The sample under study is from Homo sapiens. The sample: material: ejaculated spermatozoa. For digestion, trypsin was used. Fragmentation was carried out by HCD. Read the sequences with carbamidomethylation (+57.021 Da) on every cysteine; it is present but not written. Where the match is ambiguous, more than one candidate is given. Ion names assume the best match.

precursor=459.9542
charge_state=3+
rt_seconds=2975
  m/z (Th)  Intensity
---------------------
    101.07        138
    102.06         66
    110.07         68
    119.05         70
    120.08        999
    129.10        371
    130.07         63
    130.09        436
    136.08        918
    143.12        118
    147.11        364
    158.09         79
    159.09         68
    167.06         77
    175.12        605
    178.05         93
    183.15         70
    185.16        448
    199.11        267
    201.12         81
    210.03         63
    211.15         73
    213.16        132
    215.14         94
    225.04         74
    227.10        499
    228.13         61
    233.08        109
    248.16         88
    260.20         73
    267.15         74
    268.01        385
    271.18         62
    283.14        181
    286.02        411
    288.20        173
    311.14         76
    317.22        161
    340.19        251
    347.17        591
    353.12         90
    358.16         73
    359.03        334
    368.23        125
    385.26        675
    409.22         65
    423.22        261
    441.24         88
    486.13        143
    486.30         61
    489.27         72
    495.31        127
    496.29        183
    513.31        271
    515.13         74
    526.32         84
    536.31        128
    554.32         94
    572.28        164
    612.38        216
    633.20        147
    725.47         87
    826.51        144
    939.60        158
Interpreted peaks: 175.12: y1; 288.20: y2; 385.26: y3; 513.31: y4; 612.38: y5; 725.47: y6; 826.51: y7; 939.60: y8; 213.16: b2; 158.09: y1-NH3; 271.18: y2-NH3; 368.23: y3-NH3; 495.31: y4-H2O; 496.29: y4-NH3; 185.16: a2; 340.19: int. LPE; 441.24: int. PELT; 554.32: int. PELTL; 101.07: imm. Q; 102.06: imm. E
Candidates, best first: {"VLPELTLVQPLR": "very high"}
Chemical formula: C64H112N16O17 | Mass error: +1.2 ppm | Bond coverage: 9 of 11 | Protein's organism: Homo sapiens | Measured neutral mass: 1376.841 Da